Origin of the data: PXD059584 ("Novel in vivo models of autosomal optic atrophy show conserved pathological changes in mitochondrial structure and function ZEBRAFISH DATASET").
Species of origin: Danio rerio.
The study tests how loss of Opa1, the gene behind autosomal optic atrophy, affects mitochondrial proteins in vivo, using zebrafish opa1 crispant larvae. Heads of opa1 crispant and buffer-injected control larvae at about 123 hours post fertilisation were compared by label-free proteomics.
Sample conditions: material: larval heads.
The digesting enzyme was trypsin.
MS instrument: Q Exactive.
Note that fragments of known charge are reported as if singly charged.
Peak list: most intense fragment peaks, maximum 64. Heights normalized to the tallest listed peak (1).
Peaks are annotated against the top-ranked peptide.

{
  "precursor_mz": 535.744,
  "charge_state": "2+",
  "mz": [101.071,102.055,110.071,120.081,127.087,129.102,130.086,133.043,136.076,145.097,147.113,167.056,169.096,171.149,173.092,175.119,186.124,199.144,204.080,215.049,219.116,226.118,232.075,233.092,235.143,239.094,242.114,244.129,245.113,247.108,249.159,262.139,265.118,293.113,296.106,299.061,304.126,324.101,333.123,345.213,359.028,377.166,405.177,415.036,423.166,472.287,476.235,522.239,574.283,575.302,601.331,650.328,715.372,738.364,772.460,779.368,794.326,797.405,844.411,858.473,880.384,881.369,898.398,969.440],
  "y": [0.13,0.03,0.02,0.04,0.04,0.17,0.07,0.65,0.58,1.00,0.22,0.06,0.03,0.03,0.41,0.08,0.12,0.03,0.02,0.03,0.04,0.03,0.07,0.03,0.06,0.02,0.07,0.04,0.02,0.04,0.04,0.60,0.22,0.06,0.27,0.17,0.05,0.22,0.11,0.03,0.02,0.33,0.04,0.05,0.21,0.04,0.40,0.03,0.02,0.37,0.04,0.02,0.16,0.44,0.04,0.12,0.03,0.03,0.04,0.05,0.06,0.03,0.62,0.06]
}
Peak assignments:
y1	147.113
y2	262.139
y3	377.166
y4	476.235
y5	575.302
y6	738.364
y7	898.398
y8	969.440
b2	173.092
b3	333.123
y1-H2O	129.102
y1-NH3	130.086
y2-H2O	244.129
y2-NH3	245.113
y7-H2O	880.384
y7-NH3	881.369
a2	145.097
internal VV-CO	171.149
internal VV	199.144
internal AC[Carbamidomethyl]-CO	204.080
internal AC[Carbamidomethyl]	232.075
internal C[Carbamidomethyl]Y-CO	296.106
internal C[Carbamidomethyl]Y	324.101
internal C[Carbamidomethyl]YVV	522.239
imm(C(cam))	133.043
imm(Y)	136.076
Top candidate: TAC[Carbamidomethyl]YVVDDK
Match confidence: 99%
Calculated monoisotopic mass: 1069.4750 Da; Cleavages seen: 8 of 8; Residues the ladder does not order: none